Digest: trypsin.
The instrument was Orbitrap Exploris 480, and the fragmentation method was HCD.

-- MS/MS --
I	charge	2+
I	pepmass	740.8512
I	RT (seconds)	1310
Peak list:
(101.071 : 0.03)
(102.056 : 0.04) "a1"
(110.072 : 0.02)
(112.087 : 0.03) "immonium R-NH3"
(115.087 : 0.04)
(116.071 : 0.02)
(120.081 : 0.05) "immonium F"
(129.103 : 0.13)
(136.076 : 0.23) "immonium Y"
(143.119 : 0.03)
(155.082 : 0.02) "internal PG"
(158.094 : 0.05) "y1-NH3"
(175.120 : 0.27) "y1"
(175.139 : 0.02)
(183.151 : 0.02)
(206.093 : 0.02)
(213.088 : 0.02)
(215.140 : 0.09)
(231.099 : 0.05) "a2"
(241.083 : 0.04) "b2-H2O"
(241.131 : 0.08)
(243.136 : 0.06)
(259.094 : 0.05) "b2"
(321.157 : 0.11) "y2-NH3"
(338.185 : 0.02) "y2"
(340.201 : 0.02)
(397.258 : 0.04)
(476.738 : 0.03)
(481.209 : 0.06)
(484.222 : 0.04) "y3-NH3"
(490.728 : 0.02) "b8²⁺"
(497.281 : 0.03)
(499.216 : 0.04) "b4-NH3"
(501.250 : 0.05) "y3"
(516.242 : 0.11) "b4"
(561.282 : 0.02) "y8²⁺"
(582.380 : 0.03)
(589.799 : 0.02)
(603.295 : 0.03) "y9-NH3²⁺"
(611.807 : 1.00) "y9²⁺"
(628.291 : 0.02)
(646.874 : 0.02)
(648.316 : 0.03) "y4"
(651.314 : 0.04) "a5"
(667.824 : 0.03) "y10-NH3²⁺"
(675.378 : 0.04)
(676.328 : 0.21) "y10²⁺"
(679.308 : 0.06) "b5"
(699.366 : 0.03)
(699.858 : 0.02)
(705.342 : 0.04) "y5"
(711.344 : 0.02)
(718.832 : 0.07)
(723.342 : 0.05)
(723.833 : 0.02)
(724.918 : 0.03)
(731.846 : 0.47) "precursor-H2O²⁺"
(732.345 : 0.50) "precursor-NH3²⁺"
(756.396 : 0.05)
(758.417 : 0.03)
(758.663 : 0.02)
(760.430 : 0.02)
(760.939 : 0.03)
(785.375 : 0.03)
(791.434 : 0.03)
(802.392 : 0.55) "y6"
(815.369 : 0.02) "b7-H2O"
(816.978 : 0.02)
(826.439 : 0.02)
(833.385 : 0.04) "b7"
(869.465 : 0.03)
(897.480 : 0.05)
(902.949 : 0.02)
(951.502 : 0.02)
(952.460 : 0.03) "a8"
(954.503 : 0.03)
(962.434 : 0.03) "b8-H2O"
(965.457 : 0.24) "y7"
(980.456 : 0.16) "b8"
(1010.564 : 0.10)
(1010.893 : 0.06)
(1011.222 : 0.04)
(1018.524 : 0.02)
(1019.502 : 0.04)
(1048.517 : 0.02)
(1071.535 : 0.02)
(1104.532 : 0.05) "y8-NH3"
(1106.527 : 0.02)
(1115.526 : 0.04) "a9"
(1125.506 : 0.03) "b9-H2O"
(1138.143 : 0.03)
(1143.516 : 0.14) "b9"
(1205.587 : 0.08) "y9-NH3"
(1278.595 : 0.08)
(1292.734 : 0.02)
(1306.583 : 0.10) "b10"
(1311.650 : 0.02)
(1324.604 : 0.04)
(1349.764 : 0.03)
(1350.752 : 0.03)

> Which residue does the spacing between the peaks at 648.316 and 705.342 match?
The gap equals 57.026 and corresponds to glycine (G), which has a residue mass of 57.021.

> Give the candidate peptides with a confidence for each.
1. EETRYPGFYYR, 0.99